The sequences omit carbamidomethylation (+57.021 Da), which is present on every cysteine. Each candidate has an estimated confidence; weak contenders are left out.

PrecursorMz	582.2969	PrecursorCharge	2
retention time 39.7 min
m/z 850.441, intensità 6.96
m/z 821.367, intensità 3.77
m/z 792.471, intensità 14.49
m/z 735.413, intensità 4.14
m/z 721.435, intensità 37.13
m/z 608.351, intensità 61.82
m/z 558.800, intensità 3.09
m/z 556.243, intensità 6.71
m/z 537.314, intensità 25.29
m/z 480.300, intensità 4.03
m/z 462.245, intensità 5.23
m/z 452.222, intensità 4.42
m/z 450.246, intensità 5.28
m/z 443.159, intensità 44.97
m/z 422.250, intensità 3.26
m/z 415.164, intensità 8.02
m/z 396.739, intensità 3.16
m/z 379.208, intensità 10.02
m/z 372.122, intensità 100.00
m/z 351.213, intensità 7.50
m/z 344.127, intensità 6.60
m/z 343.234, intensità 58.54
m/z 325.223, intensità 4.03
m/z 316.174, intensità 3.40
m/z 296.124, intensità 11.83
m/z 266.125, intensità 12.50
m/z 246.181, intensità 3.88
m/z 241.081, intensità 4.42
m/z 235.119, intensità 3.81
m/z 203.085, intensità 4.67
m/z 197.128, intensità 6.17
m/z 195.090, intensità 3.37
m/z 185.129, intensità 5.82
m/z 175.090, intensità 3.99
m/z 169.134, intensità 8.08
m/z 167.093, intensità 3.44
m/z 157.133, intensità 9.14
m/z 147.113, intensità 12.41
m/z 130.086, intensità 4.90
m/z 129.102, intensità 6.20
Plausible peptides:
1. [Gln->pyro-Glu]-QEMALAGHPVK (high, 99%)
Elemental formula: C51H82N14O15S
Calculated mass: 1162.5805 Da
Error: -1.1 ppm
Measured neutral mass: 1162.579 Da
Order not fixed by the main ion series: Q1-E2, G7-H8
Peak assignments: y1-18 = 129.102 | y1-17 = 130.086 | y1 = 147.113 | internal AL-28 = 157.133 | internal GH-28 = 167.093 | internal PV-28 = 169.134 | internal MA-28 = 175.090 | internal AL = 185.129 | internal GH = 195.090 | internal PV = 197.128 | internal MA = 203.085 | internal HP = 235.119 | b2 = 241.081 | y2 = 246.181 | internal AGH = 266.125 | y3-18 = 325.223 | y3 = 343.234 | a3 = 344.127 | b3 = 372.122 | internal LAGH = 379.208 | y8(2+) = 396.739 | a4 = 415.164 | b4 = 443.159 | y5 = 537.314 | b5 = 556.243 | y6 = 608.351 | y7 = 721.435 | y8 = 792.471 | b8 = 821.367

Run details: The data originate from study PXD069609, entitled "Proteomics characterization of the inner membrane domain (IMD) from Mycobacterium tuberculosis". The sample is from Mycobacterium tuberculosis TBR27. The sample: material: inner membrane domain fraction; medium: Middlebrook 7H9 with OADC. Proteolysis was carried out with trypsin. Instrument: Q Exactive.